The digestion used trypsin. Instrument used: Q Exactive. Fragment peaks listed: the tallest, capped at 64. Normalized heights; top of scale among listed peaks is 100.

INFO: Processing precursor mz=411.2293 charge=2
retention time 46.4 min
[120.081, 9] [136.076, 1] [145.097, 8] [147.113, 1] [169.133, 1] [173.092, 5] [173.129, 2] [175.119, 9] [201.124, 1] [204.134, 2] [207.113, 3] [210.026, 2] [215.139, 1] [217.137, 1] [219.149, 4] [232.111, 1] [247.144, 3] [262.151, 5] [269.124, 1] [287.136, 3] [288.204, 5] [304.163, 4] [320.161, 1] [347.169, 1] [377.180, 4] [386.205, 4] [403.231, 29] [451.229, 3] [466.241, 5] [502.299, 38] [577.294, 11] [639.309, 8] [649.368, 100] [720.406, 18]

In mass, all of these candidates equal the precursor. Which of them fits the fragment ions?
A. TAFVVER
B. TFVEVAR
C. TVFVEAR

Answer: A, TAFVVER. Matched fragment ions of the b and y series: 8 for A, 2 for B and 3 for C.

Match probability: 99%
Peak labels: immonium F = 120.081; a2 = 145.097; b2 = 173.092; y1 = 175.119; FV-CO internal = 219.149; FV internal = 247.144; y2-NH3 = 287.136; y2 = 304.163; b3 = 320.161; y3-NH3 = 386.205; y3 = 403.231; y4 = 502.299; y5 = 649.368; y6 = 720.406